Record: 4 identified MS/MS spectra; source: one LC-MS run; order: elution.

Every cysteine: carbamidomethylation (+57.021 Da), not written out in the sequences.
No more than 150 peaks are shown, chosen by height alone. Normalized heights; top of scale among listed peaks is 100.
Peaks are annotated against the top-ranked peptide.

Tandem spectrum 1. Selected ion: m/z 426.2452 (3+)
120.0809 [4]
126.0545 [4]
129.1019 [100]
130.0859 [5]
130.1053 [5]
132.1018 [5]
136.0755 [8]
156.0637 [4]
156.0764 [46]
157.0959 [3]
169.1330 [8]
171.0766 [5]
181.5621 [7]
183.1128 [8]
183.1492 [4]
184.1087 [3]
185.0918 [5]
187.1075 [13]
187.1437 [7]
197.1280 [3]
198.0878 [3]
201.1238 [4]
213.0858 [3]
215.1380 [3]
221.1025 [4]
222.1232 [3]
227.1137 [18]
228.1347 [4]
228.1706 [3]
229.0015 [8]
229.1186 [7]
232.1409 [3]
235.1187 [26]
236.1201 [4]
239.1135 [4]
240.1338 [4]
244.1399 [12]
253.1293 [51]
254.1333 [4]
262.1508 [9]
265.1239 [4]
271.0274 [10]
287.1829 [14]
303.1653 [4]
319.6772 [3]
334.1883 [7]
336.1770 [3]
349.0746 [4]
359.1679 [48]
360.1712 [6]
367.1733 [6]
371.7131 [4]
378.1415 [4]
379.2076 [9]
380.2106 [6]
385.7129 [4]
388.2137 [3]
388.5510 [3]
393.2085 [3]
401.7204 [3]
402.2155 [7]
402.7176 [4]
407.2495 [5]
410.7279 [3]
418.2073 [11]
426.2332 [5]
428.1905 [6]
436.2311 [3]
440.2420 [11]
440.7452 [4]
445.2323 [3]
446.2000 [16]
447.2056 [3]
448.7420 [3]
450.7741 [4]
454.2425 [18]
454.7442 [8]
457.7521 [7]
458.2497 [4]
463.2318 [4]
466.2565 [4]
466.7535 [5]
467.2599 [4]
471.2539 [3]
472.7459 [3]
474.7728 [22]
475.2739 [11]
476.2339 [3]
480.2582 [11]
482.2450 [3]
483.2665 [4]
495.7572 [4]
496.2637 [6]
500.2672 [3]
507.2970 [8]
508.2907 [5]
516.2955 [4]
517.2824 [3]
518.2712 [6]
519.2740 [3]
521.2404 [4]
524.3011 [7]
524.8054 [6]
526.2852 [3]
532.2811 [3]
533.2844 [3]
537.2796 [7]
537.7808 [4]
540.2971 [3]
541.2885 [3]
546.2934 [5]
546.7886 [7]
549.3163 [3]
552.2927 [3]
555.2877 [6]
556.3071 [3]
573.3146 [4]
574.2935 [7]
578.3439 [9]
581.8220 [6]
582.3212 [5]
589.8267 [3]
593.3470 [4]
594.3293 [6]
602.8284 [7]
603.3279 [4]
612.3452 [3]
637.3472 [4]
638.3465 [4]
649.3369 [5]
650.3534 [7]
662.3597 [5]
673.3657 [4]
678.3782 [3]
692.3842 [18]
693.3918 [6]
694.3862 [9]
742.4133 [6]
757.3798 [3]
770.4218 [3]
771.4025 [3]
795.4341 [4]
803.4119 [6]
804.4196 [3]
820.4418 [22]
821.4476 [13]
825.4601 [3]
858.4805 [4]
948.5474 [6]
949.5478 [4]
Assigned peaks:
379.2076,y3
507.2970,y4
578.3439,y5
692.3842,y6
820.4418,y7
410.7279,y7 2+
948.5474,y8
474.7728,y8 2+
524.3011,y9 2+
581.8220,y10 2+
388.2137,y10 3+
229.1186,b2
803.4119,y7-NH3
402.2155,y7-NH3 2+
466.2565,y8-NH3 2+
573.3146,y10-NH3 2+
201.1238,a2
120.0809,F immonium
388.5510,y10 3+ iso1
402.7176,y7-NH3 2+ iso1
466.7535,y8-NH3 2+ iso1
467.2599,y8-NH3 2+ iso2
475.2739,y8 2+ iso1
524.8054,y9 2+ iso1
582.3212,y10 2+ iso1
693.3918,y6 iso1
804.4196,y7-NH3 iso1
821.4476,y7 iso1
949.5478,y8 iso1
Top candidate: LDVKQNAKGRF selected as M+1
Posterior probability: 99%
Molecular formula: C56H94N18O16
Intensity explained: 19%
Stretches of unproven order: G9-F11

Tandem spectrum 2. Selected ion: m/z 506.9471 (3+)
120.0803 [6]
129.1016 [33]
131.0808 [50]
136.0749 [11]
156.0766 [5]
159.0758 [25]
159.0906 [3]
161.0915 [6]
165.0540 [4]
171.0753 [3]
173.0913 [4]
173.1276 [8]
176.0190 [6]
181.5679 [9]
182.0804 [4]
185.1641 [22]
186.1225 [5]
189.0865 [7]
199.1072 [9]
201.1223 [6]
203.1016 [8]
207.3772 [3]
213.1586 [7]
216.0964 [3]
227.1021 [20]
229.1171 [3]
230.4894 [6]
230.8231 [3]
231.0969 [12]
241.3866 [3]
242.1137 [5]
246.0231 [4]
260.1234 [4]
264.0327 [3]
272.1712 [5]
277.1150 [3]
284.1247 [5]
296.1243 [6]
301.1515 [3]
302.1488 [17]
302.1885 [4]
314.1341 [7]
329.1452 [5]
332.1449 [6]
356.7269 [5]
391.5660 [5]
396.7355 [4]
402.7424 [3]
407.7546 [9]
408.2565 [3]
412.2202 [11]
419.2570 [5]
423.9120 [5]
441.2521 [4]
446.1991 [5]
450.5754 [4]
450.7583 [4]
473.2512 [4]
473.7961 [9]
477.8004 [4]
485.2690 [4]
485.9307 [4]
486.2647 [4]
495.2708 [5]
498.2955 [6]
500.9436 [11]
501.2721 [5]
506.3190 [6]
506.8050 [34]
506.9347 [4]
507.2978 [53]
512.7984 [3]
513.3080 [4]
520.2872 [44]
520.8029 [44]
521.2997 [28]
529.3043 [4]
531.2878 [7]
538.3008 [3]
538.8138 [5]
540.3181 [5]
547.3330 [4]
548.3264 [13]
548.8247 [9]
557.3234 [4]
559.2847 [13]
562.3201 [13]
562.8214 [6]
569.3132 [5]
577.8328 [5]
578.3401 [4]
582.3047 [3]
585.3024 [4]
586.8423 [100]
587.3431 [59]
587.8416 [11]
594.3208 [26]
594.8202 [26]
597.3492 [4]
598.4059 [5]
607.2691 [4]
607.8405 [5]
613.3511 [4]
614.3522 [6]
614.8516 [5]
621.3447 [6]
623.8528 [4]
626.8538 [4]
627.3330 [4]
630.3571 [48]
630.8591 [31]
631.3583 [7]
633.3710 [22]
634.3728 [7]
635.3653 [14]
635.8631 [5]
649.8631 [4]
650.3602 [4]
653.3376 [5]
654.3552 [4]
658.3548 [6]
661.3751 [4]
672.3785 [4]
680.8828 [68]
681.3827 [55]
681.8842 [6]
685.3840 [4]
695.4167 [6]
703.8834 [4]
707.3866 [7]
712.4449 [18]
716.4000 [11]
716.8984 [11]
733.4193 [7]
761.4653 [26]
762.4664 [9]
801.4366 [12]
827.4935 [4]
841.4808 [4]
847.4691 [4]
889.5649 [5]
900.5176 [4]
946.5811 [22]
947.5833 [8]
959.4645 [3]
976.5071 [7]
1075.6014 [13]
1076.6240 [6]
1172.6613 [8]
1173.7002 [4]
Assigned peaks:
520.2872,y4
633.3710,y5
761.4653,y6
889.5649,y7
946.5811,y8
473.7961,y8 2+
586.8423,y10 2+
630.3571,y11 2+
680.8828,y12 2+
716.4000,y13 2+
159.0758,b2
260.1234,b3
626.8538,b12 2+
577.8328,y10-H2O 2+
242.1137,b3-H2O
329.1452,b4-H2O
131.0808,a2
500.9436,precursor-H2O 3+
161.0915,internal TS-CO
171.0753,internal TS-H2O
173.0913,internal AT
186.1225,internal GK
189.0865,internal TS
199.1072,internal PE-CO
227.1021,internal PE
284.1247,internal PEG
296.1243,internal SPE-H2O
314.1341,internal SPE
412.2202,internal PEGK
120.0803,F immonium
587.3431,y10 2+ iso1
587.8416,y10 2+ iso2
630.8591,y11 2+ iso1
631.3583,y11 2+ iso2
634.3728,y5 iso1
681.3827,y12 2+ iso1
681.8842,y12 2+ iso2
716.8984,y13 2+ iso1
762.4664,y6 iso1
947.5833,y8 iso1
Top candidate: SATSPEGKKLPRTF
Posterior probability: 99%
Molecular formula: C67H111N19O21
Error: -0.5 ppm
Intensity explained: 47%
Stretches of unproven order: P5-E6, P11-R12, T13-F14

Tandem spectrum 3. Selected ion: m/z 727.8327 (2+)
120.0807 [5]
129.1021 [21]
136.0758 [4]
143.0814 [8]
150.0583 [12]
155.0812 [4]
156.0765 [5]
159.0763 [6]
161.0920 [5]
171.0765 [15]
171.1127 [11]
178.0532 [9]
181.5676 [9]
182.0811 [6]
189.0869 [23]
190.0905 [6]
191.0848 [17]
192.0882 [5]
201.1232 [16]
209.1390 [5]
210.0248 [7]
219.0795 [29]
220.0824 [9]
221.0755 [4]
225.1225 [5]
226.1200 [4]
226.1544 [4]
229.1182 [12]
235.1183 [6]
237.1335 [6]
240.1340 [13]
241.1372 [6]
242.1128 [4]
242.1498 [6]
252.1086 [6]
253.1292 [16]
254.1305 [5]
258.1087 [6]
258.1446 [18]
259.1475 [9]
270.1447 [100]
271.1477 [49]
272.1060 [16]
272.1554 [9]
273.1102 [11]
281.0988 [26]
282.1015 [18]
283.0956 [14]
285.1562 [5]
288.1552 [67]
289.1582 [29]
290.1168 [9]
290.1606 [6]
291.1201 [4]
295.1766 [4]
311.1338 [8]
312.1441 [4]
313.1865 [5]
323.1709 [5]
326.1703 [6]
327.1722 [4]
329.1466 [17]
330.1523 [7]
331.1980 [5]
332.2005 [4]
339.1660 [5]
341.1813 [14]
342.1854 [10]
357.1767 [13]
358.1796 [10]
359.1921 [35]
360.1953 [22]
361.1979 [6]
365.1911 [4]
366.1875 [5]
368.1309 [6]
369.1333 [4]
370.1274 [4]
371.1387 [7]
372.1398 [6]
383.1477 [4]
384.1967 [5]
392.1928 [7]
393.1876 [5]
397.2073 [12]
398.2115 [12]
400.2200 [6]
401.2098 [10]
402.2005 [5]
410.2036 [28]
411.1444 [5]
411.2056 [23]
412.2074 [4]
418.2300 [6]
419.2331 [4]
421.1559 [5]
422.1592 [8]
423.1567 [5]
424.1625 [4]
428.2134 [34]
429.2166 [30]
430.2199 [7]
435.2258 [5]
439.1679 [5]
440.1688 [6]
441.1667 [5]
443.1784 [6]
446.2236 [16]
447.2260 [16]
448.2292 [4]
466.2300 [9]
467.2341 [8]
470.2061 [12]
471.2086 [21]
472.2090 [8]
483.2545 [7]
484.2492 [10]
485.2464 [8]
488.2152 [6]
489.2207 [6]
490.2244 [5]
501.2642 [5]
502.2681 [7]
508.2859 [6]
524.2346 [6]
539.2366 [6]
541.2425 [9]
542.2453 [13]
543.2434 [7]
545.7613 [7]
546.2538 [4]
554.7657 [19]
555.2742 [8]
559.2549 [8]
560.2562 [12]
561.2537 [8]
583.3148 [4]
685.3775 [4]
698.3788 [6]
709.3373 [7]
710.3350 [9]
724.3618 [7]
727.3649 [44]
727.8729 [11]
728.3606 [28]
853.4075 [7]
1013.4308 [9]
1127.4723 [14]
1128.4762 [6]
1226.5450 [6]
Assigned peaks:
508.2859,y4
724.3618,y6
853.4075,y7
1013.4308,y8
1127.4723,y9
1226.5450,y10
229.1182,b2
201.1232,a2
120.0807,F immonium
1128.4762,y9 iso1
Top candidate: VEVNCETDFVSR
Posterior probability: 90%
Molecular formula: C60H95N17O23S
Error: +0.1 ppm
Intensity explained: 5%
Stretches of unproven order: V1-E2, T7-D8, F9-R12

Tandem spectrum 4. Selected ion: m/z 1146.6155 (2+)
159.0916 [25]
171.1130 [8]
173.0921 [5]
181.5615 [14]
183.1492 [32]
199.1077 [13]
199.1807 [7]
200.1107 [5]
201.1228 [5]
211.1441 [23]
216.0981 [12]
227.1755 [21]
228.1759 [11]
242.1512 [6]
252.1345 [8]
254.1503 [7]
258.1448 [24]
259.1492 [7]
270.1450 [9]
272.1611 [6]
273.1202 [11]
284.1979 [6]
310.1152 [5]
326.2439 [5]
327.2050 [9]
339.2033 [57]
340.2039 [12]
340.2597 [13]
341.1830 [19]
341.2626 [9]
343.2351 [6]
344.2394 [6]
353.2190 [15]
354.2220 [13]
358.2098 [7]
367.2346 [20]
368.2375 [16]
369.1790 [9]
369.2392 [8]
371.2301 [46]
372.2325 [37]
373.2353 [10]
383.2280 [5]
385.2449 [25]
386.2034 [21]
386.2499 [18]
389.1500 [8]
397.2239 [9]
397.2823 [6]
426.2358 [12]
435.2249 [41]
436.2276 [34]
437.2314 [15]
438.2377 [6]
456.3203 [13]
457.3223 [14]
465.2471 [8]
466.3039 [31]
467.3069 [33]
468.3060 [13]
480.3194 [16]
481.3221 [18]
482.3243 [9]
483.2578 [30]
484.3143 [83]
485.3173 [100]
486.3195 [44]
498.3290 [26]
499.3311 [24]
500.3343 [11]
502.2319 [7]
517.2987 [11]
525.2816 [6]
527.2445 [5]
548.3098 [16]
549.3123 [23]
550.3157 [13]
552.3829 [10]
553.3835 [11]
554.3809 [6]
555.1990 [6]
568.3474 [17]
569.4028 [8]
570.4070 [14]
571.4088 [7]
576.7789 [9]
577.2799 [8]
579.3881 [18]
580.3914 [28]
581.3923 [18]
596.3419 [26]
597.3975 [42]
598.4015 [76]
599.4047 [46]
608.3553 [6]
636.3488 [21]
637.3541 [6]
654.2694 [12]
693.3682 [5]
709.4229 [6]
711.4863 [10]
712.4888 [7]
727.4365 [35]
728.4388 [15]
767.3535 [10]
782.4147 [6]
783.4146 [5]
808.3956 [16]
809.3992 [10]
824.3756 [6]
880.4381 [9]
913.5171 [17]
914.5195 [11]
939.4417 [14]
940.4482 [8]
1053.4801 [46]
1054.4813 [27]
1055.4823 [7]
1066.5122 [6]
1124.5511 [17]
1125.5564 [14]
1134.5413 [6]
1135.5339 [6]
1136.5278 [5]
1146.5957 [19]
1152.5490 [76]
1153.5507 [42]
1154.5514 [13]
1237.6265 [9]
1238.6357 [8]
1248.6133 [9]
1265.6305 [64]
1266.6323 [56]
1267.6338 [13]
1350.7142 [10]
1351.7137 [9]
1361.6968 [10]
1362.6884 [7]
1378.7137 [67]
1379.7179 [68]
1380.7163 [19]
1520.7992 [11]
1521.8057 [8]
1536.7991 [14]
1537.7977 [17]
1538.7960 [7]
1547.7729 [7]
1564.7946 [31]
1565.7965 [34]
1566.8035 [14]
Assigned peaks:
517.2987,y5
727.4365,y7
913.5171,y8
201.1228,b2
386.2034,b4
636.3488,b6
693.3682,b7
808.3956,b8
939.4417,b9
1053.4801,b10
527.2445,b10 2+
1152.5490,b11
576.7789,b11 2+
1265.6305,b12
1378.7137,b13
1564.7946,b14
227.1755,y2-H2O
284.1979,y3-H2O
371.2301,y4-H2O
709.4229,y7-H2O
369.1790,b4-NH3
1134.5413,b11-H2O
1135.5339,b11-NH3
1248.6133,b12-NH3
1361.6968,b13-NH3
1547.7729,b14-NH3
358.2098,a4
608.3553,a6
1124.5511,a11
1350.7142,a13
1536.7991,a14
258.1448,internal SGI
273.1202,internal QSG
310.1152,internal HGD
326.2439,internal VIL
327.2050,internal NVI
339.2033,internal PIQ
397.2239,internal LWP
426.2358,internal PIQS
436.2276,internal QGIH
483.2578,internal PIQSG
525.2816,internal WPIQ
596.3419,internal PIQSGI
159.0916,W immonium
259.1492,internal SGI iso1
340.2039,internal PIQ iso1
437.2314,internal QGIH iso1
438.2377,internal QGIH iso2
577.2799,b11 2+ iso1
637.3541,b6 iso1
728.4388,y7 iso1
809.3992,b8 iso1
914.5195,y8 iso1
940.4482,b9 iso1
1054.4813,b10 iso1
1055.4823,b10 iso2
1125.5564,a11 iso1
1136.5278,b11-NH3 iso1
1153.5507,b11 iso1
1154.5514,b11 iso2
1266.6323,b12 iso1
1267.6338,b12 iso2
1351.7137,a13 iso1
1362.6884,b13-NH3 iso1
1379.7179,b13 iso1
1380.7163,b13 iso2
1537.7977,a14 iso1
1538.7960,a14 iso2
1565.7965,b14 iso1
1566.8035,b14 iso2
Top candidate: SLQGIHGDMNVILWPIQSGIL selected as M+1
Posterior probability: 98%
Molecular formula: C104H167N27O29S
Intensity explained: 49%
Stretches of unproven order: S1-L2, Q3-G4, I5-H6, P15-I16, Q17-L21

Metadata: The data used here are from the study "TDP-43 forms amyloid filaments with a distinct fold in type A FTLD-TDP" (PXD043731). Species: Homo sapiens. The peptides come from proteins digested with chymotrypsin. Acquisition details: instrument Orbitrap Eclipse, fragmentation HCD.